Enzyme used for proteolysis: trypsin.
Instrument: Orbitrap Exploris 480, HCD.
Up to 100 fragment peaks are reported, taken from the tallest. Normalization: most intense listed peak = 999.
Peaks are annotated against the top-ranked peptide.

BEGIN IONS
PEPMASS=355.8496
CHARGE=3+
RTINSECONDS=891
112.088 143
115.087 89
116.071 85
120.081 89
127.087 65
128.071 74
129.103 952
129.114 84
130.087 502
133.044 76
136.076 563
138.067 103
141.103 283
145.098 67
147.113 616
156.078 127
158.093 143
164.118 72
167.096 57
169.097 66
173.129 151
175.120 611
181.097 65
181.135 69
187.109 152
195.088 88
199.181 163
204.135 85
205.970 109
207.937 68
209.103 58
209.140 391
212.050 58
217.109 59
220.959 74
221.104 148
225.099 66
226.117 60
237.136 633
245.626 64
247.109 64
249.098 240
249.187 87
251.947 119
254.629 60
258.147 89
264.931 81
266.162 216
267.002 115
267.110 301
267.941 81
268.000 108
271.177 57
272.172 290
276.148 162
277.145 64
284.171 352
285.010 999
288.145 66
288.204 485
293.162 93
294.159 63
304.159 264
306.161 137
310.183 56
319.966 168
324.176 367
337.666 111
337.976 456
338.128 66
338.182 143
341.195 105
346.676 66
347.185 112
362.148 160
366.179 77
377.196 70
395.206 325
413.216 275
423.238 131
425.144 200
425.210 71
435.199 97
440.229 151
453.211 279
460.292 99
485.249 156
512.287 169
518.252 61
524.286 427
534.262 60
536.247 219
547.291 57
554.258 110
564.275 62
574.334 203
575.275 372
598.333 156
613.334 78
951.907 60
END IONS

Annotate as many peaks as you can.
147.113 = y1+, 284.171 = y2+, 413.216 = y3+, 512.287 = y4+, 613.334 = y5+, 237.136 = b2+, 453.211 = b4+, 554.258 = b5+, 129.103 = y1-H2O+, 130.087 = y1-NH3+, 266.162 = y2-H2O+, 395.206 = y3-H2O+, 306.161 = b3-H2O+, 435.199 = b4-H2O+, 536.247 = b5-H2O+, 209.140 = a2+, 366.179 = internal-VEH

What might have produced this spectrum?
HVSETVEHK
Est. probability: 99%

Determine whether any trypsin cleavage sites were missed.
There are none.

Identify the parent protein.
KETTIN (Bmkettin, Q8T103), residues 181 to 189.

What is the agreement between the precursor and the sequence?
theoretical_mz=355.8490; error=+1.8 ppm.